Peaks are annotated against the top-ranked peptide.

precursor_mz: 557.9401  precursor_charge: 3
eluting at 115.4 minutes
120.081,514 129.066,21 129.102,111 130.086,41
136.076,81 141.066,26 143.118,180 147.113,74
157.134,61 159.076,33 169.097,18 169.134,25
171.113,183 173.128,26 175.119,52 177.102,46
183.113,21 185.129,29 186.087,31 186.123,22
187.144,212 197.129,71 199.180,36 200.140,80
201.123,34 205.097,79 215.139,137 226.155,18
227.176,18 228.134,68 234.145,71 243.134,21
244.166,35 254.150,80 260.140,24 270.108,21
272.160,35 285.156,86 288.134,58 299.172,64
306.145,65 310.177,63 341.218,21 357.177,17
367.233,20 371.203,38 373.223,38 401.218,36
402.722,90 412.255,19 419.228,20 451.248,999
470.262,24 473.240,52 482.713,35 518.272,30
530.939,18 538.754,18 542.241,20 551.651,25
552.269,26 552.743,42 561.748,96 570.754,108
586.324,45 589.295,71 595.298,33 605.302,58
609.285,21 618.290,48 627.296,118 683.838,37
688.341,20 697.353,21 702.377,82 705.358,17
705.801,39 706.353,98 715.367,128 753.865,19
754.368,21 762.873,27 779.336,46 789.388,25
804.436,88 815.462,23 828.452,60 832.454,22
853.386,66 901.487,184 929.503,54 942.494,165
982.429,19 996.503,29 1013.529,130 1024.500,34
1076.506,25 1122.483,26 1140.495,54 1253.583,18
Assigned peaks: 120.08: imm F | 129.10: y1-18 | 130.09: y1-17 | 147.11: y1 | 177.10: a2 | 205.10: b2 | 234.15: y2 | 254.15: int(GTL-18) | 272.16: int(GTL) | 288.13: b3-18 | 306.15: b3 | 371.20: y3 | 401.22: b4-18 | 419.23: b4 | 482.71: y8-18^2+ | 518.27: y4 | 538.75: y10-64^2+ | 542.24: y9^2+ | 552.27: parent-17^3+ | 561.75: y10-18^2+ | 570.75: y10^2+ | 595.30: y11-64^2+ | 605.30: y5 | 618.29: y11-18^2+ | 627.30: y11^2+ | 683.84: y12^2+ | 688.34: y6-18 | 706.35: y6 | 753.87: y14-18^2+ | 754.37: y14-18^2+ isotope | 762.87: y14^2+ | 789.39: y7-64 | 853.39: y7 | 982.43: y8 | 1076.51: y10-64 | 1122.48: y10-18 | 1140.50: y10 | 1253.58: y11
Call: FGTLLGTEM[Oxidation]TSFHSK
Assignment confidence: very high
PTMs: oxidation on M9; Calculated monoisotopic mass: 1670.7974 Da; Mass error: +0.6 ppm; Explained intensity: 34%; Bonds covered: 14 of 14; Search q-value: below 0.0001; Organism: Drosophila melanogaster
Likely co-fragmented peptide: VANIELYYK, charge 2, m/z 556.80; its peaks: 171.11: b2 | 285.16: b3 | 310.18: y2 | 473.24: y3 | 586.32: y4 | 715.37: y5 | 828.45: y6 | 942.49: y7 | 1013.53: y8

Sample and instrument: The origin of the sample is Drosophila melanogaster. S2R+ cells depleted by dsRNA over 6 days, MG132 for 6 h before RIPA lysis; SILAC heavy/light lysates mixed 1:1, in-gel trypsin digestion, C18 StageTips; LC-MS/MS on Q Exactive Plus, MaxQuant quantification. The digesting enzyme was trypsin. How were the spectra acquired? On Q Exactive Plus, using HCD.